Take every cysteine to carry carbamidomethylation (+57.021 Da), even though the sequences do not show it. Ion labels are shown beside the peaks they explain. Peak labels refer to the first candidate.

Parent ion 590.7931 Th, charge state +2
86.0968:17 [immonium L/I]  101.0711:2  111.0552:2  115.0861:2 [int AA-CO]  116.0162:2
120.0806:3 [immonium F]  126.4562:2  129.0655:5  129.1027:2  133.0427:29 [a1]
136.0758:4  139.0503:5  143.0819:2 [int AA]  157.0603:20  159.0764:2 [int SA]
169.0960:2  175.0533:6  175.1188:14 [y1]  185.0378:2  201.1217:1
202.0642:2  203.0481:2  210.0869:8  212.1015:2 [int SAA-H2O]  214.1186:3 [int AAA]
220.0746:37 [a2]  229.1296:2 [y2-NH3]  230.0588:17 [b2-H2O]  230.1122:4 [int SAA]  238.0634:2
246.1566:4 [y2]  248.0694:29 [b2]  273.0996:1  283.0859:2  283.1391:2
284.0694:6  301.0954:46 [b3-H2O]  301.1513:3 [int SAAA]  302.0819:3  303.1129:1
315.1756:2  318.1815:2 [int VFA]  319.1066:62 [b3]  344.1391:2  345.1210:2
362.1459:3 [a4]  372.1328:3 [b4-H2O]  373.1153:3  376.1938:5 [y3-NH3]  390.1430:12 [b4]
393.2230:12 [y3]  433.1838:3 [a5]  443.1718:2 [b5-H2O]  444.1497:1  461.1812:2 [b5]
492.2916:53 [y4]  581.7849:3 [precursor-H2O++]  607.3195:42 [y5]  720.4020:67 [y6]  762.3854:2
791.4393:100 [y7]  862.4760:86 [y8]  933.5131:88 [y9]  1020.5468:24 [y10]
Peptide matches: {"CSAAALDVFAR": 0.99}
Calculated mass: 1179.5706 Da
Explained intensity: 89%
Cleavages seen: 10 of 10
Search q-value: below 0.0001
From protein: Importin N-terminal domain-containing protein (SMACR_02551, A0A8S8ZGY0)
Residues: 413-423
Species: Sordaria macrospora
Neutral mass: 1179.572 Da
Residues the ladder does not order: none

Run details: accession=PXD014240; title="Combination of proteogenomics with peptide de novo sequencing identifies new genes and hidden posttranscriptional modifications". The origin of the sample is Sordaria macrospora. Proteolysis was carried out with trypsin.